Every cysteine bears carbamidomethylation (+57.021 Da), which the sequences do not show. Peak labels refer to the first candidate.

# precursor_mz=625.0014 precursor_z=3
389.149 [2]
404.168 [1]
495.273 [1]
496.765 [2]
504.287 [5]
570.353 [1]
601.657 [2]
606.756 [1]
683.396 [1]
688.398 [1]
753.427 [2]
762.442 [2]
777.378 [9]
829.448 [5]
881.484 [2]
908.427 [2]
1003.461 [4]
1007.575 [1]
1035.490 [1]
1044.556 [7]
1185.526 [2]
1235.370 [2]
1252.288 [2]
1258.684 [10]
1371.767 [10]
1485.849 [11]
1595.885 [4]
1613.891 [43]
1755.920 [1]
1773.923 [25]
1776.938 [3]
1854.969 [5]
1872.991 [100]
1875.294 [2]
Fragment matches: 753.43 (y7) | 881.48 (y8 +Q) | 1044.56 (y9 +Y) | 1258.68 (y10 +K[hydroxyisobutyryl]) | 1371.77 (y11 +L) | 1613.89 (y13 +EL) | 1773.92 (y14 +C) | 389.15 (b3 +VCE) | 829.45 (b6 +LLK[hydroxyisobutyryl]) | 496.77 (b7(2+) +Y) | 1595.89 (y13-H2O) | 1755.92 (y14-H2O) | 1872.99 (precursor) | 570.35 (internal ELLK[hydroxyisobutyryl])
Best match: VCELLK[hydroxyisobutyryl]YQGEHGLLK (90%)
Explained intensity: 79%
Bond coverage: 8 of 14
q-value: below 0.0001

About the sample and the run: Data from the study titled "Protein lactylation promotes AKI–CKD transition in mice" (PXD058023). This sample is of Mus musculus origin. Sample conditions: material: kidney. For digestion, trypsin was used. Instrument = timsTOF Pro. Fragments with a clear isotope pattern were recalculated as singly charged ions.